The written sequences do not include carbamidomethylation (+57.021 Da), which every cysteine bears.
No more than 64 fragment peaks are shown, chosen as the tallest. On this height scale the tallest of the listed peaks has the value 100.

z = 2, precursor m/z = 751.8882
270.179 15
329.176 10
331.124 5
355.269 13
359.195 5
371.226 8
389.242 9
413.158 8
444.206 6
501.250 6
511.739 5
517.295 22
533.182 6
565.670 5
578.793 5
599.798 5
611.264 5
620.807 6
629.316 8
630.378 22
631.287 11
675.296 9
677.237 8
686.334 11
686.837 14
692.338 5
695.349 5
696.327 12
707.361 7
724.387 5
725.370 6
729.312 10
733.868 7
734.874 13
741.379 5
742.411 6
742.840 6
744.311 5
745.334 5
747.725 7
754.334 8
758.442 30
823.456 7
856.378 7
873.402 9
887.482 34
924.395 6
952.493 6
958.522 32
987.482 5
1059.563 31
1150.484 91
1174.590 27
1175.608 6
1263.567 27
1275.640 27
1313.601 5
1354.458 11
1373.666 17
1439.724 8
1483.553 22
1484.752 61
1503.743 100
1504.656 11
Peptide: LNTDTAEQLQELK
Conf.: near certain
Also possible: none close
Mods: none | Calculated mass: 1501.7624 Da | Mass error: -0.4 ppm | Cleavages seen: 10 of 12 | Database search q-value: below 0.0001 | Order not fixed by the main ion series: E11-K13
Ions assigned: y3 +ELK 389.242 | y4 +Q 517.295 | y5 +L 630.378 | y6 +Q 758.442 | y7 +E 887.482 | y8 +A 958.522 | y9 +T 1059.563 | y10 +D 1174.590 | y11 +T 1275.640 | y12(2+) +N 695.349 | b3 +LNT 329.176 | b4 +D 444.206 | b7 +TAE 745.334 | b8 +Q 873.402 | y3-18 371.226 | y10-18(2+) 578.793 | y11-18(2+) 629.316 | y12-18(2+) 686.334 | y12-17(2+) 686.837 | b8-17 856.378 | internal-NTD 331.124

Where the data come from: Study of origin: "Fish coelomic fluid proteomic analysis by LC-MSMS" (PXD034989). Peptides were produced with trypsin as the protease. Tandem mass spectra were obtained on timsTOF Pro.